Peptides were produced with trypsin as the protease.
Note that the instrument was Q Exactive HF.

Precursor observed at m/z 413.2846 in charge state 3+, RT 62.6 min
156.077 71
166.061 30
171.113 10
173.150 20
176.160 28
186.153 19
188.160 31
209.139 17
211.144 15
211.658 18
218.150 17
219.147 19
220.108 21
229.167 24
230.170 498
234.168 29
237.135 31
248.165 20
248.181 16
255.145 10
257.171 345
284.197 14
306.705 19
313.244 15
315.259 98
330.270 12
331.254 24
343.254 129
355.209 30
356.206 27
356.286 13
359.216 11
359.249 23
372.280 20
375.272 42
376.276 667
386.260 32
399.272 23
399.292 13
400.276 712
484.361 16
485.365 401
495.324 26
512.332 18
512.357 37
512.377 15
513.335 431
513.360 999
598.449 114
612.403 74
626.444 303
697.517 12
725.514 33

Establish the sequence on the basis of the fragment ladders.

In neutral form, the 3+ precursor at m/z 413.2846 has a mass of 1236.832 Da.

From a start of water plus a proton (19.018), the y ions read from the C-terminal end:
y1 376.276: +357.258 = K(+229.16)
y2 513.335: +137.059 = H
y3 612.403: +99.068 = V
Step from the last y ion to MH+: 625.44 = a gap, left open

b series from the N-terminal end, starting value H+ (1.007):
b1 343.254: +342.247 = L/I with the terminal +229.16
b2 400.276: +57.022 = G
b3 513.360: +113.084 = L/I
b4 626.444: +113.084 = L/I
b5 725.514: +99.070 = V
Last b -> MH+ - H2O (whole peptide): 494.31 = a gap that fits H + K(+229.16) (order open)

Spectrum assigned to (tmt)-IGLIVHK(tmt) (calc. 1236.832 Da). Caveat: nothing in these steps tells L from I.

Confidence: 0.99
Fragment ions: 376.276 y1, 513.335 y2, 257.171 y2²⁺, 612.403 y3, 306.705 y3²⁺, 343.254 b1, 400.276 b2, 513.360 b3, 626.444 b4, 725.514 b5, 359.249 y1-NH3, 495.324 y2-H2O, 315.259 a1, 372.280 a2, 485.365 a3, 598.449 a4, 697.517 a5, 171.113 internal GL, 209.139 internal VH-CO, 237.135 internal VH, 284.197 internal GLI, 230.170 tag ion